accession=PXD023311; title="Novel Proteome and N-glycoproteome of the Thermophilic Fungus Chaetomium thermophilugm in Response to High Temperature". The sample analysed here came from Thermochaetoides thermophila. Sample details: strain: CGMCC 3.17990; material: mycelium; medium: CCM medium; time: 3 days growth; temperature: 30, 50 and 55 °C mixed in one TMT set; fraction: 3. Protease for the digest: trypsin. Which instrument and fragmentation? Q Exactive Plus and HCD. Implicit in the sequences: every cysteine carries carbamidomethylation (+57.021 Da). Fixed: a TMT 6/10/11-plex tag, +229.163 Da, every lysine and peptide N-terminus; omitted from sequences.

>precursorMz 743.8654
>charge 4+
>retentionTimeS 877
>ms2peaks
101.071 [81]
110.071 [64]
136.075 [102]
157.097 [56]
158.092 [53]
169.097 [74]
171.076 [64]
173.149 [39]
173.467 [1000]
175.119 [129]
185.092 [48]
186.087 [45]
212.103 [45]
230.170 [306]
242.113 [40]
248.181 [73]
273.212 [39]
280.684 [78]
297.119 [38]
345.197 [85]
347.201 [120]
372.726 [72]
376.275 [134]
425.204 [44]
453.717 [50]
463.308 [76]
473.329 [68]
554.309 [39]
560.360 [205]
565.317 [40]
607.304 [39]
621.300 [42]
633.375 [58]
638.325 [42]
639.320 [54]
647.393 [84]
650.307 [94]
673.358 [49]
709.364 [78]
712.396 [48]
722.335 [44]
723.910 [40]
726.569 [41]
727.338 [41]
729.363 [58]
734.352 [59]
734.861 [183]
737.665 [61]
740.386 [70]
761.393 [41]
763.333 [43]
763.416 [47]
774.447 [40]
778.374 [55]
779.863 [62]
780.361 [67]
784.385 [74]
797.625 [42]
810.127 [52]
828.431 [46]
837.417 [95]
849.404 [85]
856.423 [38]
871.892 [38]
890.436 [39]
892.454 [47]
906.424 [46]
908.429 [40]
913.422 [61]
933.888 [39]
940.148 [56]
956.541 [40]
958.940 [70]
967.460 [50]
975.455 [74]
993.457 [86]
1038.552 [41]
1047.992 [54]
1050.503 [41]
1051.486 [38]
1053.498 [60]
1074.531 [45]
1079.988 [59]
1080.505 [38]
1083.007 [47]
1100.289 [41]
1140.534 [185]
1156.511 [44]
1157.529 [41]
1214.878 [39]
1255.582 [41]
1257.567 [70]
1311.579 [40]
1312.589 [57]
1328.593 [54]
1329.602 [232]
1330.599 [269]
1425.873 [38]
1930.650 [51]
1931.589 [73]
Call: DPSGM(+15.99)DGNQRPASPSTAENAPSPSK
P(correct): 90%
Formula: C116[13C]8H200N34[15N]2O46S
Precursor mass error: -0.7 ppm
Matched intensity: 18%
Backbone bonds with an ion: 7 of 24
Source protein: LisH domain-containing protein (CTHT_0047260, G0S9V0)
Position in protein: 246-270
Order not fixed by the main ion series: P2-S13, P14-A20
Fragment assignments: immonium Q (101.071), intact tag (230.170), y3^2 (280.684), b1 (345.197), y5^2 (372.726), y1 (376.275), y2 (463.308), y3 (560.360), y4 (647.393), b12-H2O^2 (727.338), b13^2 (779.863), b13^2 isotope (780.361), b16-H2O^2 (913.422), b23^2 (1255.582)